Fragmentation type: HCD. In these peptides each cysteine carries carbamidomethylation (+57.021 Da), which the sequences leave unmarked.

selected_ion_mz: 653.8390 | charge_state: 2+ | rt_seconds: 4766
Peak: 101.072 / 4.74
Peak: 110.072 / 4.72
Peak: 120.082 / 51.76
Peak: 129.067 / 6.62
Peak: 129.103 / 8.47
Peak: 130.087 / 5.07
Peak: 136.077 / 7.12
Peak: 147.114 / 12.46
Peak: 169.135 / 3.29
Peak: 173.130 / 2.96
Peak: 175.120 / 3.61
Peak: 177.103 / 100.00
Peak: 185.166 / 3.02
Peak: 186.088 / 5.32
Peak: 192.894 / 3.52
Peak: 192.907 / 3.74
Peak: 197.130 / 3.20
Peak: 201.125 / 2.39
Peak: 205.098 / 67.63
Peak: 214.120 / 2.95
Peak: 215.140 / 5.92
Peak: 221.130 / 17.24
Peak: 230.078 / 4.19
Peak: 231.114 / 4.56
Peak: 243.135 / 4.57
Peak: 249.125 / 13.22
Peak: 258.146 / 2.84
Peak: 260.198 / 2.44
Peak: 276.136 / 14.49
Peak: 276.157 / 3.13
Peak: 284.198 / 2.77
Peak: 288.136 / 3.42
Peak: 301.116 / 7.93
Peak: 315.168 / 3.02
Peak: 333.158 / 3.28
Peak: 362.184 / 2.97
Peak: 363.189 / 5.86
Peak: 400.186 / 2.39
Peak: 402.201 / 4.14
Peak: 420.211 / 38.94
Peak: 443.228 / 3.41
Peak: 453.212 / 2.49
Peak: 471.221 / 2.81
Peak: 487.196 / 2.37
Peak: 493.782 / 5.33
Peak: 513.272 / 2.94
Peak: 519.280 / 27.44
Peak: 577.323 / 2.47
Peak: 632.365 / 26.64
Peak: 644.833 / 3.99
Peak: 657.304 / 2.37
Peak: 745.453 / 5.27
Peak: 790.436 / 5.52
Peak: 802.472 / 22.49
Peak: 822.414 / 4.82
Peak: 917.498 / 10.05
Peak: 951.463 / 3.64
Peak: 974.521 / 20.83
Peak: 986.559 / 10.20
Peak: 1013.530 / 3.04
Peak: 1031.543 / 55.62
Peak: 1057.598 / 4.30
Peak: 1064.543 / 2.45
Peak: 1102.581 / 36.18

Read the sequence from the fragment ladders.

From precursor m/z 653.8390 and charge 2+, the neutral mass comes to 1305.663 Da.

With water plus a proton (19.018) as the starting point, the y ladder from the C-terminus reads:
y1 147.114: +128.096 = K
y2 276.157: +129.043 = E
y3 363.189: +87.032 = S
y4 420.211: +57.022 = G
y5 519.280: +99.069 = V
y6 632.365: +113.085 = L/I
y7 745.453: +113.088 = L/I
y8 802.472: +57.019 = G
y9 917.498: +115.026 = D
y10 974.521: +57.023 = G
y11 1031.543: +57.022 = G
y12 1102.581: +71.038 = A
From the last y ion to the whole peptide (MH+): 204.09 = a gap, perhaps F + G

b series, read from the N-terminus, beginning at a proton (1.007):
b2 205.098: +204.091 = a gap, perhaps F + G
b3 276.136: +71.038 = A
b4 333.158: +57.022 = G

Combined: (204.091 Da)AGGDGLLVGSEK. These steps give only the mass of each gap. Read L as L or I.

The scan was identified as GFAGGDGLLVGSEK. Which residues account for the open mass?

204.091 = GF (calculated 204.090)
The whole peptide comes to 1305.656 Da, against 1305.663 measured.

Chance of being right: 0.99
Fragment annotation:
101.072	int. AG-CO
120.082	F immonium
129.067	int. AG
129.103	y1-H2O
130.087	y1-NH3
147.114	y1
177.103	a2
186.088	int. AGG
205.098	b2
230.078	int. GGD
258.146	y2-H2O
276.136	b3
276.157	y2
284.198	int. GLL
301.116	int. AGGD
333.158	b4
363.189	y3
402.201	y4-H2O
420.211	y4
487.196	b6-H2O
519.280	y5
632.365	y6
644.833	precursor-H2O(2+)
657.304	b8-H2O
745.453	y7
802.472	y8
917.498	y9
974.521	y10
1013.530	y11-H2O
1031.543	y11
1102.581	y12
Likely co-fragmented peptide: TFAPVNVTTEVK [z=2] - b2 249.125, y5 577.323, y7 790.436, y9 986.559, y10 1057.598